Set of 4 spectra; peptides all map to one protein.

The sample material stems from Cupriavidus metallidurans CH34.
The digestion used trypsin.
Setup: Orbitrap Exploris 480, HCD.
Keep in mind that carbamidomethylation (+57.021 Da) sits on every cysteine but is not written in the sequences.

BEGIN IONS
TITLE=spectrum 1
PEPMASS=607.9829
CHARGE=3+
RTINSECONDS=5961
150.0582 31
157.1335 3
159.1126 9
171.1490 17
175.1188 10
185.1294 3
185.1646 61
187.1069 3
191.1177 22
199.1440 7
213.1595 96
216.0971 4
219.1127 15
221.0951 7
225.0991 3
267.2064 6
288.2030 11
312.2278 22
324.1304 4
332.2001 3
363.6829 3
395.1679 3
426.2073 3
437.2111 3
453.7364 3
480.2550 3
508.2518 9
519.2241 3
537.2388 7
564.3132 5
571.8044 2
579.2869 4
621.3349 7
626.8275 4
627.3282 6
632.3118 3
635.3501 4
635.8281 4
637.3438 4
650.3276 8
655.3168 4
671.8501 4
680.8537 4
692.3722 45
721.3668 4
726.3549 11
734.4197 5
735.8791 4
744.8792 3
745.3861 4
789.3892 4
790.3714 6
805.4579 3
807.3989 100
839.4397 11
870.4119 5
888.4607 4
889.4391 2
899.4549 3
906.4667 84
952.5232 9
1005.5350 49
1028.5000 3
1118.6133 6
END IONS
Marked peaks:
m/z 150.0582: y1 +M
m/z 221.0951: y2 +A
m/z 870.4119: y8
m/z 219.1127: b2 +FA
m/z 332.2001: b3 +L
m/z 655.3168: b6 +ADH
m/z 726.3549: b7 +A
m/z 363.6829: b7++
m/z 839.4397: b8 +I
m/z 952.5232: b9 +I
m/z 680.8537: b13++
m/z 744.8792: b14++ +Q
m/z 671.8501: b13-H2O++
m/z 735.8791: b14-H2O++
m/z 191.1177: a2
m/z 627.3282: a6
m/z 745.3861: b14++ M+1
Best match: FALADHAIIPSHSQLAM [99%]

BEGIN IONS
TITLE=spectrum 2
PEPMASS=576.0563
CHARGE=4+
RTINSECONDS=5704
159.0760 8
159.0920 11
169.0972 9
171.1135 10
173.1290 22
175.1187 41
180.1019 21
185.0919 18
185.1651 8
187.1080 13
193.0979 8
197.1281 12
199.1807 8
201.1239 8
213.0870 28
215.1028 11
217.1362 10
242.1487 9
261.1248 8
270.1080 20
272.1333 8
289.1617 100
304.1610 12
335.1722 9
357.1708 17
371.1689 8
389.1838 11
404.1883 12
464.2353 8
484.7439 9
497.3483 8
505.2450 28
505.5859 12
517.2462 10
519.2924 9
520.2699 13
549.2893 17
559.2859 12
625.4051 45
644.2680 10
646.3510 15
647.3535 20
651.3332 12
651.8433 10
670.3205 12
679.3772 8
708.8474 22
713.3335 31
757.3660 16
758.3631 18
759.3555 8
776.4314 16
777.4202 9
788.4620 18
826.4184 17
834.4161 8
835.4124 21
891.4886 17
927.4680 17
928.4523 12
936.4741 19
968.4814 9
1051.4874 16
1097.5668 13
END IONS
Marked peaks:
m/z 175.1187: y1 +R
m/z 289.1617: y2 +N
m/z 404.1883: y3 +N(+0.98)
m/z 713.3335: y6 +HAT
m/z 357.1708: y6++
m/z 826.4184: y7 +L
m/z 927.4680: y8 +T
m/z 464.2353: y8++
m/z 1097.5668: y10 +GL
m/z 549.2893: y10++
m/z 651.3332: y12++ +GF
m/z 708.8474: y13++ +D
m/z 757.3660: y14++ +P
m/z 497.3483: b5
m/z 625.4051: b7 +AG
m/z 788.4620: b8 +Y
m/z 272.1333: y2-NH3
m/z 171.1135: int(GL)
m/z 185.0919: int(PD-CO)
m/z 213.0870: int(PD)
m/z 261.1248: int(YP)
m/z 270.1080: int(PDG)
m/z 389.1838: int(AGYP)
Best match: KLLAAAGYPDGFGLTLHATN(+0.98)NR [98%]

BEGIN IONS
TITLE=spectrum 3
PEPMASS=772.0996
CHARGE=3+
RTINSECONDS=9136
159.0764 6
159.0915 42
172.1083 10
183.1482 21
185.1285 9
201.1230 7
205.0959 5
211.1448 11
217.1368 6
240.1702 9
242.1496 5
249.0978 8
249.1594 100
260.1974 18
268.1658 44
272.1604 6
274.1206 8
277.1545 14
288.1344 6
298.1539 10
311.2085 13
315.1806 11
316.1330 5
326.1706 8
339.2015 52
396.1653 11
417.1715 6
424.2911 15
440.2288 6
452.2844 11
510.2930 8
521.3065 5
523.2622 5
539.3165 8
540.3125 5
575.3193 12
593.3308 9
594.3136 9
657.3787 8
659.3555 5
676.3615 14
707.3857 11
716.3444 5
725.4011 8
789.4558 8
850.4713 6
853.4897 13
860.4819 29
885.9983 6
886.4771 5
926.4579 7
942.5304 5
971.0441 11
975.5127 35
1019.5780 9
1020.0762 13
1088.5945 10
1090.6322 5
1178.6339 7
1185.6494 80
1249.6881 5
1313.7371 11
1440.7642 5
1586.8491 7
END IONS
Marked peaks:
m/z 260.1974: y2 +IK
m/z 575.3193: y4 +WE
m/z 676.3615: y5 +T
m/z 789.4558: y6 +I
m/z 860.4819: y7 +A
m/z 975.5127: y8 +N(+0.98)
m/z 1088.5945: y9 +L
m/z 1185.6494: y10 +P
m/z 593.3308: y10++
m/z 1313.7371: y11 +K
m/z 657.3787: y11++
m/z 1586.8491: y13 +SW
m/z 850.4713: y14++ +L
m/z 885.9983: y15++ +A
m/z 942.5304: y16++ +L
m/z 971.0441: y17++ +G
m/z 1019.5780: y18++ +P
m/z 277.1545: b2 +YI
m/z 249.1594: a2
m/z 183.1482: int(IP-CO)
m/z 185.1285: int(LA)
m/z 201.1230: int(LS)
m/z 211.1448: int(IP)
m/z 242.1496: int(GLA)
m/z 268.1658: int(IPG)
m/z 272.1604: int(ALS)
m/z 274.1206: int(SW)
m/z 288.1344: int(TW)
m/z 315.1806: int(WK)
m/z 326.1706: int(PLN(+0.98))
m/z 339.2015: int(PGLA)
m/z 452.2844: int(PGLAL)
m/z 510.2930: int(PLN(+0.98)AI)
m/z 539.3165: int(PGLALS)
m/z 159.0915: imm W
m/z 1020.0762: y18++ M+1
Best match: YIPGLALSWKPLN(+0.98)AITWEIK [99%]

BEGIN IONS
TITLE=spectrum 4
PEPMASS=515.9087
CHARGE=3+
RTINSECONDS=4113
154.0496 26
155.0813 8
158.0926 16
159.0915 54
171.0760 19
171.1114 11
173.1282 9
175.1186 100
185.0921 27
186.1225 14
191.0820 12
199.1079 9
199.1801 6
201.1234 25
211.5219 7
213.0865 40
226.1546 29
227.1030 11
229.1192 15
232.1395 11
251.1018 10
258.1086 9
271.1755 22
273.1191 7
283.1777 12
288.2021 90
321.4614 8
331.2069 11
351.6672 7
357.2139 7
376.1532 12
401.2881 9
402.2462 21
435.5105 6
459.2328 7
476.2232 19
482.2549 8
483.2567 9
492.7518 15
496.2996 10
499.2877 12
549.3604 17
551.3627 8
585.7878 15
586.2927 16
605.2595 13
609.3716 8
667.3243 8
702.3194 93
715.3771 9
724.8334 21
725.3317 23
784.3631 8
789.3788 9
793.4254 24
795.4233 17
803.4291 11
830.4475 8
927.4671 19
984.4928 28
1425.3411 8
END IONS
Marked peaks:
m/z 175.1186: y1 +R
m/z 476.2232: y3 +WD
m/z 605.2595: y4 +E
m/z 702.3194: y5 +P
m/z 351.6672: y5++
m/z 927.4671: y7 +PK
m/z 984.4928: y8 +G
m/z 492.7518: y8++
m/z 585.7878: y9++ +W
m/z 667.3243: y10++ +Y
m/z 724.8334: y11++ +D
m/z 213.0865: b2 +PD
m/z 376.1532: b3 +Y
m/z 158.0926: y1-NH3
m/z 273.1191: y2-NH3
m/z 185.0921: a2
m/z 155.0813: int(GP)
m/z 199.1079: int(PE-CO)
m/z 226.1546: int(PK)
m/z 227.1030: int(PE)
m/z 283.1777: int(GPK)
m/z 159.0915: imm W
m/z 586.2927: y9++ M+1
m/z 725.3317: y11++ M+1
Best match: PDYWGPKPEWDR [99%]

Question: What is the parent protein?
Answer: Extracellular solute-binding, family 5 ABC-type transporter protein (Rmet_2496, Q1LKF3).

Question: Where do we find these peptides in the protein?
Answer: YIPGLALSWKPLNAITWEIK (84-103), PDYWGPKPEWDR (220-231), KLLAAAGYPDGFGLTLHATNNR (366-387), FALADHAIIPSHSQLAM (497-513).

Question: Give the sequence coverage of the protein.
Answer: Coverage: 71 of 538 residues, 13%.